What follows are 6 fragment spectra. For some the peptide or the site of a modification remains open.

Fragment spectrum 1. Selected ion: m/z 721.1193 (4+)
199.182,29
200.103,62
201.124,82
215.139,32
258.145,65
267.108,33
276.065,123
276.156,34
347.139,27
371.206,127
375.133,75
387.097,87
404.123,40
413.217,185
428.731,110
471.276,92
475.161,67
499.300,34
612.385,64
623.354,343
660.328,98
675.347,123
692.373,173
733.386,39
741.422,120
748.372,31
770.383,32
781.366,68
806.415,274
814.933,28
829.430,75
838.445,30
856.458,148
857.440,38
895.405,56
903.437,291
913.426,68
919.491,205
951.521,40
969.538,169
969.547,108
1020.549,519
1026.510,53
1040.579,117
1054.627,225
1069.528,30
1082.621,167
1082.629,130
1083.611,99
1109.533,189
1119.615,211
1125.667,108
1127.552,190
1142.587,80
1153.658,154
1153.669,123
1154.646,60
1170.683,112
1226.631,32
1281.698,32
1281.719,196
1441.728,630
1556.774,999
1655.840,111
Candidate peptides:
1) RVDKLEDLLAQC[Carbamidomethyl]DVVTINC[Carbamidomethyl]P[Oxidation]LHEK, low, 55%
2) none of these, low, 45%
Ions assigned:
int. AQ: 200.10
int. VT: 201.12
int. TI: 215.14
y2-H2O+: 258.15
int. HE: 267.11
int. C[Carbamidomethyl]D: 276.07
y2+: 276.16
b3+: 371.21
int. C[Carbamidomethyl]DV: 375.13
int. QC[Carbamidomethyl]D: 404.12
y3+: 413.22
b7++: 428.73
int. AQC[Carbamidomethyl]D: 475.16
b4+: 499.30
b5+: 612.39
b6+: 741.42
b19+++: 748.37
b13-NH3++: 770.38
y6-H2O+: 781.37
b7-H2O+: 838.45
b7+: 856.46
y7-H2O+: 895.41
y7+: 913.43
b16-H2O++: 919.49
b8-H2O+: 951.52
b8+: 969.54
y8+: 1026.51
a9+: 1054.63
b9+: 1082.62
y9-H2O+: 1109.53
a10+: 1125.67
y9+: 1127.55
b10+: 1153.66
y10+: 1226.63
b11+: 1281.72
b12+: 1441.73
b13+: 1556.77
b14+: 1655.84

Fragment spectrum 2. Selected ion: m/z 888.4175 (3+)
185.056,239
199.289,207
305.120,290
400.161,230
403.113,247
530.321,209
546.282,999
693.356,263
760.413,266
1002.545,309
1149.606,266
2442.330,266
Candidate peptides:
1) DDGDFEAGLFDKDSFIETLGGWAR with an M+2 precursor, low, 60%
2) none of these, low, 40%
Ions assigned:
b4+: 403.11
y5+: 546.28
y7+: 760.41
y9+: 1002.55
y10+: 1149.61

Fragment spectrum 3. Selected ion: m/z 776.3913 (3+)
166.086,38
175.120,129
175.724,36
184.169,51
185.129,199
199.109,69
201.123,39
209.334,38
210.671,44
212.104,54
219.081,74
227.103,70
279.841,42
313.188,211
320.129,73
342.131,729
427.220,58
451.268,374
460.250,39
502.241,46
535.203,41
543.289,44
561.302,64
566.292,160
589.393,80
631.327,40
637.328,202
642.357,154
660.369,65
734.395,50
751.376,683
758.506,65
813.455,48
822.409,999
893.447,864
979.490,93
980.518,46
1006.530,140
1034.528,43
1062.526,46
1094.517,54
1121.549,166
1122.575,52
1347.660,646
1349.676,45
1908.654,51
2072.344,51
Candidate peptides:
1) AIQFTVM[Oxidation]ATPEDLAANADYIR with an M+1 precursor, high, 90%
Modified residues: oxidation on M7
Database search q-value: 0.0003
Ions assigned:
y1+: 175.12
b2+: 185.13
int. TP: 199.11
int. TV: 201.12
int. M[Oxidation]A: 219.08
int. PE: 227.10
b3+: 313.19
int. M[Oxidation]AT: 320.13
int. PED: 342.13
y3+: 451.27
b4+: 460.25
b5-H2O+: 543.29
b5+: 561.30
y4+: 566.29
y5+: 637.33
b6-H2O+: 642.36
b6+: 660.37
y6+: 751.38
y7+: 822.41
y8+: 893.45
b9+: 979.49
y9+: 1006.53
y10+: 1121.55
y12+: 1347.66

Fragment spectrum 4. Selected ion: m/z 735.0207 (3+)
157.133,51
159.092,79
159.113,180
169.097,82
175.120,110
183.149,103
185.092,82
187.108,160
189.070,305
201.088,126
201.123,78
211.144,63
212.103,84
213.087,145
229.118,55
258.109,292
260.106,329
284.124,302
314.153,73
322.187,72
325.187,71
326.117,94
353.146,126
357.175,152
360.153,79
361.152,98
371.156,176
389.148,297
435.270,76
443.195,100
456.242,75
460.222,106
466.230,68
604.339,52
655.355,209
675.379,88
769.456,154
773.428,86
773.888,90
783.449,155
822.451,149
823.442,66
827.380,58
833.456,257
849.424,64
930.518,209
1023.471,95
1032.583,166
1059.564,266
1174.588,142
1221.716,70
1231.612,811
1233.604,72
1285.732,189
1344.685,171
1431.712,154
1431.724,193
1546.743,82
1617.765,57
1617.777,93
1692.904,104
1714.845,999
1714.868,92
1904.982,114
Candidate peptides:
1) MGAEVPADSLGDEFKGYIFR with an M+1 precursor, very high, 99%
Modified residues: none
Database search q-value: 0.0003
Ions assigned:
int. PA: 169.10
y1+: 175.12
b2+: 189.07
int. AE: 201.09
int. SL: 201.12
int. EV: 229.12
int. GAE: 258.11
b3+: 260.11
int. PAD: 284.12
y2+: 322.19
int. GAEV: 357.18
a4+: 361.15
int. PADS: 371.16
b4+: 389.15
y3+: 435.27
y5+: 655.36
y13++: 773.89
y6+: 783.45
y7+: 930.52
y8+: 1059.56
y9+: 1174.59
y10+: 1231.61
y11+: 1344.69
y12+: 1431.72
y13+: 1546.74
y14+: 1617.78
y15+: 1714.85

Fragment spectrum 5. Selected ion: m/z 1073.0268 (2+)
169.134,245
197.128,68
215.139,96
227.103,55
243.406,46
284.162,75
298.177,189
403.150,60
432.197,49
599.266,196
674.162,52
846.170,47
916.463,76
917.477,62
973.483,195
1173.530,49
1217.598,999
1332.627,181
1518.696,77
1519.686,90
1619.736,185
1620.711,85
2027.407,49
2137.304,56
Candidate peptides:
1) ELSPVTGEDPFGPSEDDLIK, high, 90%
Modified residues: none
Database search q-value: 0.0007
Ions assigned:
int. PV-CO: 169.13
int. PV: 197.13
a2+: 215.14
int. SPV: 284.16
int. LSP: 298.18
int. PVTGED: 599.27
y8+: 916.46
y9+: 973.48
y11+: 1217.60
y12+: 1332.63
y14+: 1518.70
y15+: 1619.74

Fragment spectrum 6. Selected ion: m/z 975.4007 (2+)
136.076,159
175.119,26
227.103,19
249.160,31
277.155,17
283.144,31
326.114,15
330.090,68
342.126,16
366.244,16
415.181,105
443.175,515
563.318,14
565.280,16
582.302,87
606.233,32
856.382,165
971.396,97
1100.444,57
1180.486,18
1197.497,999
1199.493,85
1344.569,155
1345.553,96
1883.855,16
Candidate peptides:
1) C[Pyro-carbamidomethyl]WLYFPEDNC[Carbamidomethyl]PFYR, moderate, 75%
2) none of these, very low, 25%
Ions assigned:
imm(Y): 136.08
y1+: 175.12
int. PE: 227.10
int. LY-CO: 249.16
int. LY: 277.16
b2+: 330.09
a3+: 415.18
b3+: 443.18
y4-NH3+: 565.28
y4+: 582.30
b4+: 606.23
y6+: 856.38
y7+: 971.40
y8+: 1100.44
y9-NH3+: 1180.49
y9+: 1197.50
y10+: 1344.57

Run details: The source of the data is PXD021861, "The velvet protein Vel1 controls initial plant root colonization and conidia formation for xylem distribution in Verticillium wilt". In terms of species, the sample is from Verticillium dahliae JR2. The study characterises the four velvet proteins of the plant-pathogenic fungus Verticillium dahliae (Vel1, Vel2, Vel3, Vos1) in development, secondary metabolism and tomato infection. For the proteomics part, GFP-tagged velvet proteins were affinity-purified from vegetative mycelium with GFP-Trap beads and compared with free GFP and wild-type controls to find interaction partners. Cleaved with trypsin. Acquisition instrument: Q Exactive HF. Fragments with a clear isotope pattern were recalculated as singly charged ions.